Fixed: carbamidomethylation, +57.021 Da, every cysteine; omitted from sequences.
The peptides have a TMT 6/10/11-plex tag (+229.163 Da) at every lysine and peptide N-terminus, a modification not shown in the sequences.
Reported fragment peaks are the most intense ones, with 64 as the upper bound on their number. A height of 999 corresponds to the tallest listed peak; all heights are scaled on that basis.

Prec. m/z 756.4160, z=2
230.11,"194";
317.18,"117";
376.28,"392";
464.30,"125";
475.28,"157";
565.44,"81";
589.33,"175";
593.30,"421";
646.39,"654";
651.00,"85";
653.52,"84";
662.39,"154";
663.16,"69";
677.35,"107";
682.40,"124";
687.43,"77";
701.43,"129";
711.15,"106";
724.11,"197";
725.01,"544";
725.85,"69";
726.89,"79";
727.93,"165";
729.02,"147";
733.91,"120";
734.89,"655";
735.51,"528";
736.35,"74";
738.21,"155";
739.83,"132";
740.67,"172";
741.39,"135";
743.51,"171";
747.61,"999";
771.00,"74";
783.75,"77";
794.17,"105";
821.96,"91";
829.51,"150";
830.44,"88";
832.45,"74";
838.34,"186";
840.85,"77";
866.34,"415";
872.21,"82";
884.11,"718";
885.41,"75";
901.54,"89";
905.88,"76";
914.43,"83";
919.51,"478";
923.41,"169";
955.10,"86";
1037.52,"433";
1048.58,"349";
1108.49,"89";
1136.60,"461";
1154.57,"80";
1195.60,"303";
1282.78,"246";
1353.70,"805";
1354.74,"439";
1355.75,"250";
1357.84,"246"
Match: SFECIGNVK
Match confidence: 99%
Mods: only the fixed ones
Calculated mass: 1510.8219 Da
Error: -3.0 ppm
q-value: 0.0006
Precursor neutral mass: 1510.817 Da
Fragment annotation:
230.11,"194" [n/a];
317.18,"117" [b(1)];
376.28,"392" [y(1)];
464.30,"125" [b(2)];
475.28,"157" [y(2)];
565.44,"81" [a(3)];
589.33,"175" [y(3)];
593.30,"421" [b(3)];
646.39,"654" [y(4)];
651.00,"85" [n/a];
653.52,"84" [n/a];
662.39,"154" [n/a];
663.16,"69" [n/a];
677.35,"107" [n/a];
682.40,"124" [n/a];
687.43,"77" [n/a];
701.43,"129" [n/a];
711.15,"106" [n/a];
724.11,"197" [n/a];
725.01,"544" [n/a];
725.85,"69" [n/a];
726.89,"79" [n/a];
727.93,"165" [n/a];
729.02,"147" [n/a];
733.91,"120" [n/a];
734.89,"655" [n/a];
735.51,"528" [n/a];
736.35,"74" [n/a];
738.21,"155" [n/a];
739.83,"132" [n/a];
740.67,"172" [n/a];
741.39,"135" [n/a];
743.51,"171" [n/a];
747.61,"999" [precursor-H2O 2+];
771.00,"74" [n/a];
783.75,"77" [n/a];
794.17,"105" [n/a];
821.96,"91" [n/a];
829.51,"150" [n/a];
830.44,"88" [n/a];
832.45,"74" [n/a];
838.34,"186" [n/a];
840.85,"77" [n/a];
866.34,"415" [b(5)];
872.21,"82" [n/a];
884.11,"718" [n/a];
885.41,"75" [n/a];
901.54,"89" [y(6)-H2O];
905.88,"76" [n/a];
914.43,"83" [n/a];
919.51,"478" [y(6)];
923.41,"169" [b(6)];
955.10,"86" [n/a];
1037.52,"433" [b(7)];
1048.58,"349" [y(7)];
1108.49,"89" [n/a];
1136.60,"461" [b(8)];
1154.57,"80" [n/a];
1195.60,"303" [y(8)];
1282.78,"246" [n/a];
1353.70,"805" [n/a];
1354.74,"439" [n/a];
1355.75,"250" [n/a];
1357.84,"246" [n/a]

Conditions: Organism of origin: Rattus norvegicus. Conditions of this sample: strain: Han Wistar (RjHan:WI); time: 12 weeks on diet; diet: CDAA and CSAA animals mixed in one TMT plex. The protease here was trypsin. The peptide ions were fragmented by CID; the mass spectrometer was Orbitrap Fusion Lumos. The fragment scans are low resolution (about ±0.5 m/z).